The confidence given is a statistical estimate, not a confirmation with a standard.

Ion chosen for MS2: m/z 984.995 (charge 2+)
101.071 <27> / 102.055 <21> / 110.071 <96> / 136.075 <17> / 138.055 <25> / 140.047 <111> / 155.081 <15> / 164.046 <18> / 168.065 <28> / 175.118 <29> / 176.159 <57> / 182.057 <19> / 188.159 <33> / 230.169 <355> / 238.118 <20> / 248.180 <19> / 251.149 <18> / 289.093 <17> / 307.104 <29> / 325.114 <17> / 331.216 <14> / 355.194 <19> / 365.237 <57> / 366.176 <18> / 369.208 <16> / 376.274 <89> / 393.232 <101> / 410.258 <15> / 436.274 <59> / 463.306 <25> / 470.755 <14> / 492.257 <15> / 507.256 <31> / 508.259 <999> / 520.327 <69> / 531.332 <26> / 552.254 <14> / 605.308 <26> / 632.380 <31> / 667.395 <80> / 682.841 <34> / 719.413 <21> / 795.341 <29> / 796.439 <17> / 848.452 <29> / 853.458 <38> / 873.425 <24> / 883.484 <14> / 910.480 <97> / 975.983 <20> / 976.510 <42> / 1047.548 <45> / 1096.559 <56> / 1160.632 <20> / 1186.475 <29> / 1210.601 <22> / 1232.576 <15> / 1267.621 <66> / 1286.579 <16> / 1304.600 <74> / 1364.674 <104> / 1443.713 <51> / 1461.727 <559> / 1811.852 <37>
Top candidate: [+229.1629]-YDPPGNWGGEFGSK[+229.1629]
Certainty: near certain
Modifications: a TMT 6/10/11-plex tag on the N-terminus and a TMT 6/10/11-plex tag on K14
Formula: C85[13C]8H131N19[15N]2O26
Monoisotopic mass: 1967.9783 Da
Share of listed intensity explained: 72%
Backbone bonds with an ion: 13 of 13
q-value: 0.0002
Source protein: SCP domain-containing protein (NEMVEDRAFT_v1g120998, A7SJW5)
Species: Nematostella vectensis
Residues the ladder does not order: none
Peak labels: 376.274 [y1], 463.306 [y2], 520.327 [y3], 667.395 [y4], 796.439 [y5], 853.458 [y6], 910.480 [y7], 1096.559 [y8], 1210.601 [y9], 1267.621 [y10], 1364.674 [y11], 682.841 [y11^2+], 1461.727 [y12], 393.232 [b1], 508.259 [b2], 605.308 [b3], 873.425 [b6], 1443.713 [y12-H2O], 365.237 [a1], 975.983 [precursor-H2O^2+], 155.081 [internal-PG], 366.176 [internal-PPGN], 552.254 [internal-PPGNW], 102.055 [immonium E], 136.075 [immonium Y], 230.169 [whole tag]

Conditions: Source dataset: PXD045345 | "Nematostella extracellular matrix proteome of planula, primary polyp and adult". organism=Nematostella vectensis. Enzyme: trypsin. Acquisition was done on Q Exactive.